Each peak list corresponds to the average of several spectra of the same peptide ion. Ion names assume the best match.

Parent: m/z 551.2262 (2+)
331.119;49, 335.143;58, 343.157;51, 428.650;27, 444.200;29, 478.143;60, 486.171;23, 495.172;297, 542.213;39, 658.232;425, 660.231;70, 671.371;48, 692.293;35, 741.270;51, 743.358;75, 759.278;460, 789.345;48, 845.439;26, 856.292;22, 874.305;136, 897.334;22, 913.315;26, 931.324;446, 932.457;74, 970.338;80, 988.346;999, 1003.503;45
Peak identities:
  335.14 y2 +C(+57.02)R
  495.17 y3 +C(+57.02)
  658.23 y4 +Y
  759.28 y5 +T
  874.31 y6 +D
  931.32 y7 +G
  988.35 y8 +G
  343.16 b4
  444.20 b5 +T
  478.14 y3-NH3
  741.27 y5-H2O
  856.29 y6-H2O
  428.65 y6-H2O²⁺
  913.32 y7-H2O
  970.34 y8-H2O
  542.21 precursor-H2O²⁺
  331.12 internal GGDT
Best candidate: LGGDTYC(+57.02)C(+57.02)R
Posterior probability: 0.99
Not ruled out: none
Modifications: carbamidomethylation on C7 and carbamidomethylation on C8; Molecular formula: C43H68N14O16S2; Share of listed intensity explained: 87%; Backbone bonds with an ion: 7 of 8

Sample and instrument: Sample source (organism): Zea mays. Fragmented by CID.